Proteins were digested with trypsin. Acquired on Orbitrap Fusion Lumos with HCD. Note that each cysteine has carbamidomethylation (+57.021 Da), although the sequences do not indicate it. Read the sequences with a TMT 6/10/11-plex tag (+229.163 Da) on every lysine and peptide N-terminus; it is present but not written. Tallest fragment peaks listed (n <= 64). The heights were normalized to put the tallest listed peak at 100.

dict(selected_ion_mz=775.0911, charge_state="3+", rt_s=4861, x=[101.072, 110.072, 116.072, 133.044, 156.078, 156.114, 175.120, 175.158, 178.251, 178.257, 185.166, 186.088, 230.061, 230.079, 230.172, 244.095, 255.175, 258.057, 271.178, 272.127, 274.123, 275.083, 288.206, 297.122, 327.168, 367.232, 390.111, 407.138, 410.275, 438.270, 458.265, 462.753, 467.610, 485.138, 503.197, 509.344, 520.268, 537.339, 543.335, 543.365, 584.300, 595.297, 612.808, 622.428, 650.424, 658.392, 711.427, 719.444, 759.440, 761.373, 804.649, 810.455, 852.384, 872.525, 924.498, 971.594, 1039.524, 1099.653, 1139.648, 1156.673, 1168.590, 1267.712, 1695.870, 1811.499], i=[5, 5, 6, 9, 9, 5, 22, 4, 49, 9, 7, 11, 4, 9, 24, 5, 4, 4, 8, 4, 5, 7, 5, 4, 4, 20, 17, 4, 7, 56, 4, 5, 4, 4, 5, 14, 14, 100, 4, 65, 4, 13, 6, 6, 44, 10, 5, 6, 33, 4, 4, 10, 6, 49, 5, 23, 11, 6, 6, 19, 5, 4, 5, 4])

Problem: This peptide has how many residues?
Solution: 19 residues in total.

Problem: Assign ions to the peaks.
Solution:
Q immonium	101.07
H immonium	110.07
C(cam) immonium	133.04
y1	175.12
int(QG)	186.09
int(ND)	230.08
intact tag	230.17
int(DQ)	244.10
y2-NH3	271.18
int(DGV)	272.13
int(IC)	274.12
int(CN)	275.08
y2	288.21
b1	367.23
int(CND)	390.11
a2	410.28
b2	438.27
b6++	462.75
int(ICND)	503.20
a3	509.34
b7++	520.27
b3	537.34
y5	543.37
b8++	584.30
b9++	612.81
a4	622.43
b4	650.42
y6	658.39
y7	759.44
b5	810.46
y8	872.53
b6	924.50
y9	971.59
b7	1039.52
y10	1099.65
y11-NH3	1139.65
y11	1156.67
y12-NH3	1267.71

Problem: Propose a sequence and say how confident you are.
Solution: HAVICNDQGQVLTDGVVIR
Chance of being right: 99%

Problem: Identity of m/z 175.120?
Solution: That peak, m/z 175.120, is y1: the last residue (R), charge 1+.

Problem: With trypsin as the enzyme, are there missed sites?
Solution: It has none.

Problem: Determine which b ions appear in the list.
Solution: b1, b2, b3, b4, b5, b6, b7, b8 and b9.